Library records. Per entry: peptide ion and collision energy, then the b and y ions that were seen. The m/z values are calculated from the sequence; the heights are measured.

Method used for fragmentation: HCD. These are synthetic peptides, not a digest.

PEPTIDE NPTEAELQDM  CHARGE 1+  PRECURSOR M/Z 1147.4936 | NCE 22
	212.103(4) [b2]
	313.151(5) [b3]
	393.144(9) [y3]
	442.193(24) [b4]
	506.228(6) [y4]
	513.230(41) [b5]
	642.273(100) [b6]
	706.308(15) [y6]
	755.357(99) [b7]
	835.350(11) [y7]
	883.416(69) [b8]
	936.398(8) [y8]
	998.443(60) [b9]
	1033.451(28) [y9]

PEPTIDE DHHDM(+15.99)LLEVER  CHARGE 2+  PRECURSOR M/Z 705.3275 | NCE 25
	175.119(9) [y1]
	253.093(47) [b2]
	304.162(4) [y2]
	383.153(1) [b6²⁺]
	390.152(16) [b3]
	403.230(6) [y3]
	504.216(1) [b8²⁺]
	505.179(7) [b4]
	532.273(7) [y4]
	579.285(81) [y9²⁺]
	645.357(7) [y5]
	647.814(100) [y10²⁺]
	652.214(2) [b5]
	758.441(4) [y6]
	765.298(3) [b6]
	878.383(4) [b7]
	905.476(8) [y7]
	1007.425(3) [b8]
	1020.503(20) [y8]
	1106.494(2) [b9]
	1157.562(26) [y9]
	1235.536(3) [b10]

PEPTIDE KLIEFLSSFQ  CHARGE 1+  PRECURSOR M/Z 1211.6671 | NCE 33
	147.076(31) [y1]
	242.186(15) [b2]
	294.145(28) [y2]
	355.270(36) [b3]
	381.177(7) [y3]
	468.209(13) [y4]
	484.313(39) [b4]
	581.293(11) [y5]
	631.381(87) [b5]
	728.361(12) [y6]
	744.465(100) [b6]
	831.497(47) [b7]
	857.404(4) [y7]
	918.529(42) [b8]
	1065.598(34) [b9]

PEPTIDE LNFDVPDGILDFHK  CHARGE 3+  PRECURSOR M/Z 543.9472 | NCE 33
	147.113(5) [y1]
	228.134(19) [b2]
	284.172(3) [y2]
	330.179(4) [y5²⁺]
	415.232(4) [y7²⁺]
	431.240(16) [y3]
	521.272(100) [y9²⁺]
	546.267(10) [y4]
	570.806(14) [y10²⁺]
	659.351(24) [y5]
	701.854(4) [y12²⁺]
	829.457(14) [y7]
	944.484(13) [y8]
	1041.536(54) [y9]

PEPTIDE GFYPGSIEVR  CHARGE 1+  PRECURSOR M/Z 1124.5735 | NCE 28
	175.119(65) [y1]
	205.097(1) [b2]
	274.187(100) [y2]
	368.160(5) [b3]
	403.230(5) [y3]
	516.314(5) [y4]
	603.346(3) [y5]
	609.267(6) [b6]
	722.351(11) [b7]
	757.420(25) [y7]
	851.393(8) [b8]
	920.484(6) [y8]
	950.462(10) [b9]
	1067.552(2) [y9]

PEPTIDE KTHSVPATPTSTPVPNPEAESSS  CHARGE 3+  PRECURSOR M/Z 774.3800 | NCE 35
	106.050(29) [y1]
	184.108(21) [b3²⁺]
	193.082(69) [y2]
	230.150(5) [b2]
	280.114(19) [y3]
	361.203(4) [b7²⁺]
	367.209(14) [b3]
	411.727(25) [b8²⁺]
	454.241(13) [b4]
	460.253(14) [b9²⁺]
	480.194(7) [y5]
	510.777(15) [b10²⁺]
	553.309(100) [b5]
	604.817(15) [b12²⁺]
	650.362(10) [b6]
	653.344(12) [b13²⁺]
	702.878(16) [b14²⁺]
	706.289(39) [y7]
	721.399(25) [b7]
	751.404(8) [b15²⁺]
	808.426(18) [b16²⁺]
	822.447(86) [b8]
	917.385(32) [y9]
	1020.547(12) [b10]
	1208.627(18) [b12]
	1404.748(15) [b14]

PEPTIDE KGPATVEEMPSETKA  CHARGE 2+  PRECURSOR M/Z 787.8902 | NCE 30
	186.124(7) [b2]
	218.150(58) [y2]
	319.198(52) [y3]
	354.214(10) [b4]
	448.240(8) [y4]
	455.261(9) [b5]
	472.231(2) [b9²⁺]
	520.758(5) [b10²⁺]
	535.272(7) [y5]
	554.330(17) [b6]
	564.274(3) [b11²⁺]
	611.287(3) [y11²⁺]
	628.795(3) [b12²⁺]
	632.325(61) [y6]
	679.319(9) [b13²⁺]
	683.372(14) [b7]
	695.332(20) [y13²⁺]
	723.843(8) [y14²⁺]
	743.366(7) [b14²⁺]
	763.365(19) [y7]
	812.415(33) [b8]
	892.408(11) [y8]
	943.455(100) [b9]
	1021.451(25) [y9]
	1040.508(5) [b10]
	1120.519(18) [y10]
	1127.540(14) [b11]
	1221.567(16) [y11]
	1256.583(41) [b12]
	1292.604(4) [y12]
	1357.630(25) [b13]
	1389.657(4) [y13]
	1446.678(13) [y14]

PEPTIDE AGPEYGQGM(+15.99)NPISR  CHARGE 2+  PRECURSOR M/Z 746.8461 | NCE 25
	175.119(8) [y1]
	226.119(4) [b3]
	262.151(12) [y2]
	355.161(16) [b4]
	375.235(1) [y3]
	472.288(19) [y4]
	518.225(17) [b5]
	569.769(6) [y10²⁺]
	575.246(7) [b6]
	586.331(8) [y5]
	682.817(100) [y12²⁺]
	703.305(9) [b7]
	711.328(18) [y13²⁺]
	733.366(5) [y6]
	760.326(1) [b8]
	790.388(28) [y7]
	907.361(3) [b9]
	918.446(11) [y8]
	975.468(65) [y9]
	1021.404(5) [b10]
	1118.457(1) [b11]
	1138.531(33) [y10]
	1231.541(5) [b12]
	1267.574(6) [y11]
	1318.573(3) [b13]

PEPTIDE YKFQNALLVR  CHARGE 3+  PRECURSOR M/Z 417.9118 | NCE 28
	137.597(1) [y2²⁺]
	175.119(25) [y1]
	194.139(6) [y3²⁺]
	250.681(4) [y4²⁺]
	274.187(36) [y2]
	284.150(1) [b4²⁺]
	286.200(1) [y5²⁺]
	292.166(5) [b2]
	341.171(5) [b5²⁺]
	376.690(5) [b6²⁺]
	387.271(100) [y3]
	407.251(1) [y7²⁺]
	433.232(1) [b7²⁺]
	439.234(1) [b3]
	480.785(1) [y8²⁺]
	500.355(44) [y4]
	539.308(1) [b9²⁺]
	544.832(6) [y9²⁺]
	567.293(2) [b4]
	571.393(7) [y5]
	681.336(3) [b5]
	685.436(3) [y6]
	752.373(5) [b6]
	813.494(1) [y7]
	865.457(1) [b7]
	960.562(1) [y8]
	978.541(1) [b8]

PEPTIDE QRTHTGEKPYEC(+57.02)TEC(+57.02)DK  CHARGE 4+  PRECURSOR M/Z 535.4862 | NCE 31
	147.113(45) [y1]
	262.140(75) [y2]
	262.140(75) [b4²⁺]
	312.664(43) [b5²⁺]
	341.175(15) [b6²⁺]
	400.204(11) [b10³⁺]
	406.649(35) [y6²⁺]
	422.170(47) [y3]
	443.218(25) [b11³⁺]
	469.744(21) [b8²⁺]
	496.561(23) [b12³⁺]
	518.270(16) [b9²⁺]
	523.274(62) [b4]
	539.557(21) [y13³⁺]
	551.213(49) [y4]
	599.802(15) [b10²⁺]
	601.229(19) [y9²⁺]
	652.261(100) [y5]
	664.323(40) [b11²⁺]
	758.308(75) [y12²⁺]
	808.832(60) [y13²⁺]
	812.291(98) [y6]
	859.384(26) [b14²⁺]
	941.334(25) [y7]
	1104.397(15) [y8]
	1201.450(41) [y9]

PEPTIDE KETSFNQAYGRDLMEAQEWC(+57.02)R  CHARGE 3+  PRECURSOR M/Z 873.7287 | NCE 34
	175.119(100) [y1]
	258.145(23) [b2]
	521.229(25) [y3]
	775.846(19) [y12²⁺]
	849.367(30) [y6]
	857.377(12) [y13²⁺]
	892.896(27) [y14²⁺]
	978.410(15) [y7]
	1013.947(29) [y16²⁺]
	1087.481(28) [y17²⁺]
	1130.997(49) [y18²⁺]
	1181.521(81) [y19²⁺]
	1246.042(21) [y20²⁺]

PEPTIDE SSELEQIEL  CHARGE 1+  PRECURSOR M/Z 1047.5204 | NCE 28
	132.102(1) [y1]
	175.071(4) [b2]
	261.145(7) [y2]
	304.114(43) [b3]
	374.229(6) [y3]
	417.198(54) [b4]
	502.287(21) [y4]
	546.241(72) [b5]
	631.330(7) [y5]
	674.299(100) [b6]
	744.414(2) [y6]
	787.383(85) [b7]
	916.426(20) [b8]